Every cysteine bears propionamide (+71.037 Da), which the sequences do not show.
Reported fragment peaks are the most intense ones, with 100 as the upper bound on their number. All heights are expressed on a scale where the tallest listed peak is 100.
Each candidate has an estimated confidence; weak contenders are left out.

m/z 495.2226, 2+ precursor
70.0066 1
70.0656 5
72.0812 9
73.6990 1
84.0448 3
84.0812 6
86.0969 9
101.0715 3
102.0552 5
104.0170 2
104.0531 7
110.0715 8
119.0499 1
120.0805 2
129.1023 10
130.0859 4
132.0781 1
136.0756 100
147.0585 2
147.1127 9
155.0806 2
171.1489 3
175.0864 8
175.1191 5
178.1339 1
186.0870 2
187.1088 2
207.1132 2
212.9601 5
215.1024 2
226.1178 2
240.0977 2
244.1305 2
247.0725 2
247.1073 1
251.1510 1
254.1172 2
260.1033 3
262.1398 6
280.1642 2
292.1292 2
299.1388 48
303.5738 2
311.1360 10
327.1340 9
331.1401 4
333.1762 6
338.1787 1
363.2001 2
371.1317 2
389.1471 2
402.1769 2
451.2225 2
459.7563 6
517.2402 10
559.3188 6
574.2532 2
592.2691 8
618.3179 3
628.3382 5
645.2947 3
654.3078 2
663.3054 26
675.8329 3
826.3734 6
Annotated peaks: 147.1127 is y1; 262.1398 is y2; 333.1762 is y3; 592.2691 is y5; 663.3054 is y6; 826.3734 is y7; 327.1340 is b2; 129.1023 is y1-H2O; 130.0859 is y1-NH3; 244.1305 is y2-H2O; 517.2402 is y4-H2O; 645.2947 is y6-H2O; 299.1388 is a2; 260.1033 is GW(ox) internal; 292.1292 is YAG internal; 331.1401 is AGW(ox) internal; 389.1471 is W(ox)AD internal; 402.1769 is AGW(ox)A internal; 84.0812 is imm K-NH3; 136.0756 is imm Y
Potential peptides: {"YYAGW(ox)ADK": 0.75}
Observed mass: 988.431 Da

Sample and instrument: Sampled organism(s): Bos taurus. Sample conditions: strain: German Holstein; material: kidney cortex and medulla; medium: total mixed ration, 15% crude protein. Protein cleavage by trypsin. What were the spectra measured on? Q Exactive HF.